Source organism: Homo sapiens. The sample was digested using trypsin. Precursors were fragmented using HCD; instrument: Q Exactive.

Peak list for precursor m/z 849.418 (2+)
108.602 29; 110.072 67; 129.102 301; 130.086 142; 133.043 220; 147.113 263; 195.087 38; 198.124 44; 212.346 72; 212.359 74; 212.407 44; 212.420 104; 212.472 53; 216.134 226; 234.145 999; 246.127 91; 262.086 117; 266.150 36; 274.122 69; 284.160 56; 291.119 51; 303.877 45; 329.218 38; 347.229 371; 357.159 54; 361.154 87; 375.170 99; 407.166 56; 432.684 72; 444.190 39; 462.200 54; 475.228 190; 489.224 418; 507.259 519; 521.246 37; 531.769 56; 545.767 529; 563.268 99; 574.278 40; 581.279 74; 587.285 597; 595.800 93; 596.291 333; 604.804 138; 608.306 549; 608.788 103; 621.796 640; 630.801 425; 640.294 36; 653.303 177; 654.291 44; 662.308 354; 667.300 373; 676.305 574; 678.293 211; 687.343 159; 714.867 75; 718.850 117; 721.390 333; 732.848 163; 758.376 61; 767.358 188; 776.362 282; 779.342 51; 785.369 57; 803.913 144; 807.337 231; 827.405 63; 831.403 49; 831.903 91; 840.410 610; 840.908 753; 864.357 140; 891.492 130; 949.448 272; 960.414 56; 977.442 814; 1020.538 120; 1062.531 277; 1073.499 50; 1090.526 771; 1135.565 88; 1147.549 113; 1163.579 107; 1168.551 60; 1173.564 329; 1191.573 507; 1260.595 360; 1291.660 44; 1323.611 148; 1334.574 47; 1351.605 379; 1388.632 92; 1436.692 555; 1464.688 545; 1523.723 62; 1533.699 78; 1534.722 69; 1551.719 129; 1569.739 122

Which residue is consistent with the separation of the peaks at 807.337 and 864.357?
The match is glycine (G): gap 57.020, residue mass 57.021.

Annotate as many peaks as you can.
imm(H) 110.072
y1-H2O+ 129.102
y1-NH3+ 130.086
imm(C(cam)) 133.043
y1+ 147.113
y2-H2O+ 216.134
y2+ 234.145
internal-C(cam)I-CO 246.127
internal-TC(cam) 262.086
internal-C(cam)I 274.122
y3-H2O+ 329.218
y3+ 347.229
internal-LTC(cam)-H2O 357.159
internal-C(cam)IS 361.154
internal-LTC(cam) 375.170
b4+ 407.166
b8++ 432.684
internal-TC(cam)IS 462.200
b9++ 489.224
y4+ 507.259
b10++ 545.767
b5+ 563.268
b11-H2O++ 587.285
b11++ 596.291
y5+ 608.306
b12-H2O++ 667.300
b12++ 676.305
b6+ 678.293
y12++ 714.867
y6+ 721.390
b13++ 732.848
y13++ 758.376
b14-H2O++ 767.358
b14++ 776.362
a7+ 779.342
b7+ 807.337
precursor-H2O++ 840.410
precursor-NH3++ 840.908
b8+ 864.357
y8+ 891.492
a9+ 949.448
b9-NH3+ 960.414
b9+ 977.442
y9+ 1020.538
a10+ 1062.531
b10-NH3+ 1073.499
b10+ 1090.526
y10+ 1135.565
a11+ 1163.579
b11-H2O+ 1173.564
b11+ 1191.573
y11+ 1291.660
a12+ 1323.611
b12-NH3+ 1334.574
b12+ 1351.605
a13+ 1436.692
b13+ 1464.688
a14+ 1523.723
b14-H2O+ 1533.699
b14+ 1551.719

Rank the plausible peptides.
#1 (pyro)-QASHRDEGILTC(cam)ISK (99%)

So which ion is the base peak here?
Ion y2+ is the peak at m/z 234.145: the last 2 residues (SK), charge 1+.

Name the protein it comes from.
Titin (TTN, Q8WZ42), residues 34025 to 34039.

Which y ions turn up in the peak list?
y1, y2, y3, y4, y5, y6, y8, y9, y10, y11, y12 and y13.

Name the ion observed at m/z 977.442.
What appears at m/z 977.442 is b9+, namely the first 9 residues (QASHRDEGI), charge 1+.